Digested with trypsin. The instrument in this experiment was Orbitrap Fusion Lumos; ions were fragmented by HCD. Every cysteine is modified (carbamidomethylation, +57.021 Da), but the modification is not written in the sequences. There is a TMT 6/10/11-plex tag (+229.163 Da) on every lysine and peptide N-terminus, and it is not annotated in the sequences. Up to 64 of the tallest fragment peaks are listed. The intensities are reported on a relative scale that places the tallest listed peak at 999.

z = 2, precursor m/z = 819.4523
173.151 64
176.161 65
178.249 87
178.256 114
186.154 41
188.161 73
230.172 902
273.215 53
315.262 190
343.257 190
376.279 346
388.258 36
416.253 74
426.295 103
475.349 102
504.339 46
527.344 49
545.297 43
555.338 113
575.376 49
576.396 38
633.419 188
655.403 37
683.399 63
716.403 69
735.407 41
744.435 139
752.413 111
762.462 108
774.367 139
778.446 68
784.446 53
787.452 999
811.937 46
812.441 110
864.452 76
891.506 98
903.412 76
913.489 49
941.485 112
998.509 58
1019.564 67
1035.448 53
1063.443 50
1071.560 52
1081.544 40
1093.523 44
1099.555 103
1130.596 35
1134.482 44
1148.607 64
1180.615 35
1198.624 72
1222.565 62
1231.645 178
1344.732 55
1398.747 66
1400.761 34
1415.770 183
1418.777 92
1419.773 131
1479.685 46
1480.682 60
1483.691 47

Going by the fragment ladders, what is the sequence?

Precursor record: m/z 819.4523 | charge 2+ | neutral mass 1636.890 Da.

y ladder from the C-terminus, baseline water + proton = 19.018:
y1 376.279: +357.261 = K(+229.16)
y2 475.349: +99.070 = V
y3 576.396: +101.047 = T
y4 633.419: +57.023 = G
y5 762.462: +129.043 = E
y6 891.506: +129.044 = E
y7 1019.564: +128.058 = Q
y8 1148.607: +129.043 = E
What remains between the final y ion and the whole peptide (MH+)? 489.29 = possibly L/I + M(+15.99), or P + Y, after taking off the terminal +229.16

Together the steps give [489.29 Da]EQEEGTVK, with each open stretch written as its mass.

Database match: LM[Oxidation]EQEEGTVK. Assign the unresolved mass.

489.29 Da is [TMT6plex]-LM[Oxidation], whose residues add up to 489.282.
Peptide mass: 1636.875 Da (calculated).

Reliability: near certain
Peak assignments:
787.452,parent-CH4SO^2
230.172,whole tag
376.279,y1
315.262,a1
343.257,b1
633.419,y4
1231.645,y9-CH4SO
555.338,b3-CH4SO
941.485,b6-CH4SO
812.441,b5-CH4SO
762.462,y5
1099.555,b8-CH4SO
426.295,b2-CH4SO
475.349,y2
891.506,y6
1198.624,b9-CH4SO
1019.564,y7
1148.607,y8
683.399,b4-CH4SO
998.509,b7-CH4SO
576.396,y3
1130.596,y8-H2O